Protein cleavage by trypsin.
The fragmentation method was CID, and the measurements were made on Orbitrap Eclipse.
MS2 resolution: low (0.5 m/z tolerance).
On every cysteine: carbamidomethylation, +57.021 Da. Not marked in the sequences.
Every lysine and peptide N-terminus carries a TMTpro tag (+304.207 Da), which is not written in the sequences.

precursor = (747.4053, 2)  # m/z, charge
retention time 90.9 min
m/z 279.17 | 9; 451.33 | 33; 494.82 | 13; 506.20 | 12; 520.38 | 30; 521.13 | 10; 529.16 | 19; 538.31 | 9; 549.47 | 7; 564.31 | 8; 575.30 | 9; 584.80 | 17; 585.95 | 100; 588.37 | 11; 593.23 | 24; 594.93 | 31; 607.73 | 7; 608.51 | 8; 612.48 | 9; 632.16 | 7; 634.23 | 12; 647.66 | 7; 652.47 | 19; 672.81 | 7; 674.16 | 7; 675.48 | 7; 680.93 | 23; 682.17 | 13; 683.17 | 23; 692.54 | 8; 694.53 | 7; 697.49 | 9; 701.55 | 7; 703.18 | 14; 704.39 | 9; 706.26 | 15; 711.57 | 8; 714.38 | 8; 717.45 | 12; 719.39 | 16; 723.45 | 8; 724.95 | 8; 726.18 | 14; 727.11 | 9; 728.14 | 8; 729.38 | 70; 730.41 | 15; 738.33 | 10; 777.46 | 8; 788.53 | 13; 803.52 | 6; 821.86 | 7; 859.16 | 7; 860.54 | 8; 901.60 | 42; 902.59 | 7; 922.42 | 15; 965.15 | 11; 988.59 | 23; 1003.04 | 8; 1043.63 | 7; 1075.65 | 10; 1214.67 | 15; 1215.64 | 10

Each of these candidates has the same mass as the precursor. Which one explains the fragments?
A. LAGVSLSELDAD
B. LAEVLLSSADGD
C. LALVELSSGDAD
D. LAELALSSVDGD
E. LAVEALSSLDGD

Result: E, LAVEALSSLDGD.

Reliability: 99%
Fragment annotation:
- 506.20: y5
- 593.23: y6
- 706.26: y7
- 777.46: y8
- 588.37: b3
- 717.45: b4
- 788.53: b5
- 901.60: b6
- 988.59: b7
- 1075.65: b8
- 738.33: parent-H2O++
- 902.59: b6 M+1